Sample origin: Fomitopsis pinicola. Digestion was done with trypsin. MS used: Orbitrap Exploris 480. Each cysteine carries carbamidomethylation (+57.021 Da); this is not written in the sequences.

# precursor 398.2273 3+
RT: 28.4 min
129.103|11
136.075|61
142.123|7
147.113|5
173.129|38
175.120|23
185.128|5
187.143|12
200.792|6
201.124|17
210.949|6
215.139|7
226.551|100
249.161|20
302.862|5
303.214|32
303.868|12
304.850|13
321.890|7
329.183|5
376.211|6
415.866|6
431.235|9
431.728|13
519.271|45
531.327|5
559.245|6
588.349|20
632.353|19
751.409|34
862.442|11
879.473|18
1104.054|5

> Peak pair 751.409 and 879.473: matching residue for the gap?
Here the gap is 128.064, a match for glutamine (Q) with its residue mass of 128.059.

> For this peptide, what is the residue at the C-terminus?
The residue is arginine (R).

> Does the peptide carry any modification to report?
Nope.

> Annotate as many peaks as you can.
136.075 is Imm-Y; 173.129 is int(TV-28); 175.120 is y1; 187.143 is a2; 201.124 is int(TV); 215.139 is b2; 303.214 is y2; 329.183 is int(TVQ); 376.211 is y6^2+; 431.235 is y7-18^2+; 431.728 is y7-17^2+; 531.327 is y4; 588.349 is y5; 751.409 is y6; 862.442 is y7-17; 879.473 is y7

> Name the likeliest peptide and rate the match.
ITVQYGLDKR - 0.99

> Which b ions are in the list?
b2.